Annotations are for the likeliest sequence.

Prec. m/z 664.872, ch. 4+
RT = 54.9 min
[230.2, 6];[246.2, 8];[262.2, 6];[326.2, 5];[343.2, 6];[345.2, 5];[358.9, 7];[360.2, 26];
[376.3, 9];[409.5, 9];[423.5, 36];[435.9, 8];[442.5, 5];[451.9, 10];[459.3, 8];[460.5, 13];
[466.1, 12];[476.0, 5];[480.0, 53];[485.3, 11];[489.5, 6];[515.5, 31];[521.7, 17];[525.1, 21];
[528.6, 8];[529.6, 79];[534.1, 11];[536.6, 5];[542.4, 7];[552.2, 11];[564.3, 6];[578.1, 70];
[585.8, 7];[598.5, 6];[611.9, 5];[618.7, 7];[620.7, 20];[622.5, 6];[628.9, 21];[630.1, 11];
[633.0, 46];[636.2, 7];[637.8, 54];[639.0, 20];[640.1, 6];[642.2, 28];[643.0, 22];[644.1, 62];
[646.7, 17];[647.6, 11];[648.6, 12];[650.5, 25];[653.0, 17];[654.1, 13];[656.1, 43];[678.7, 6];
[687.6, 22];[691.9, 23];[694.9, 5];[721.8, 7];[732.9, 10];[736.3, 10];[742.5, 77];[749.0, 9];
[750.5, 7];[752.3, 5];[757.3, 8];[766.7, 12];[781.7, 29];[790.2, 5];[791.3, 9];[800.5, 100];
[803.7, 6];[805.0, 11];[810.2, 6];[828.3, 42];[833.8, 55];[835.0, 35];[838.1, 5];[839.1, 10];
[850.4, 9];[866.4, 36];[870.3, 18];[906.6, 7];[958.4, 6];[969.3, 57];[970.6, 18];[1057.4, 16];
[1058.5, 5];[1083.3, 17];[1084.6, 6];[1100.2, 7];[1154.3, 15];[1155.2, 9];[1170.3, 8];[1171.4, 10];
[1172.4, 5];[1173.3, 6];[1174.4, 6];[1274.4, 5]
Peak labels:
y5	791.3
y6²⁺ +Q	460.5
y9²⁺ +PEE	637.8
y10²⁺ +V	687.6
y12²⁺ +PE	800.5
y12³⁺	534.1
y13²⁺ +V	850.4
y14²⁺ +L	906.6
b3²⁺ +[TMT6plex]-EK[TMT6plex]E	423.5
b4²⁺ +L	480.0
b5²⁺ +V	529.6
b6²⁺ +P	578.1
b8²⁺ +EV	691.9
b10²⁺ +PE	805.0
b16³⁺	828.3
Shortlist: {"[TMT6plex]-EK[TMT6plex]ELVPEVPEEQGSK[TMT6plex]DR": "high"}
Modified residues: a TMT 6/10/11-plex tag on the N-terminus, a TMT 6/10/11-plex tag on K2 and a TMT 6/10/11-plex tag on K15
Molecular formula: C107[13C]12H197N26[15N]3O38
Intensity explained: 30%
Backbone bonds with an ion: 10 of 16
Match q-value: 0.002
Organism: Homo sapiens

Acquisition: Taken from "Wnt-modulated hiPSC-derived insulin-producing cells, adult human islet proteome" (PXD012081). The biological material was derived from Homo sapiens. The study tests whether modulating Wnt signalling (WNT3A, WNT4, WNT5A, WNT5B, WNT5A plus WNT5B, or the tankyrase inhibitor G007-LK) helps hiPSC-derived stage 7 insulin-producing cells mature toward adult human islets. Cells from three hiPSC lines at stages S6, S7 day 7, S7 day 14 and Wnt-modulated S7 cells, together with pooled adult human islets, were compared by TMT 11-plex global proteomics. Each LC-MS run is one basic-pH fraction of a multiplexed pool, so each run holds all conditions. Sample details: run type: fraction series; material: hiPSC-derived pancreatic endocrine cells and adult pancreatic islets (mixed in TMT pool); extract: basic pH reversed-phase peptide fraction. The sample was digested using trypsin. Fragment spectra were generated by CID and measured on Orbitrap Fusion. Fragment masses are of low resolution, good to about 0.5 m/z.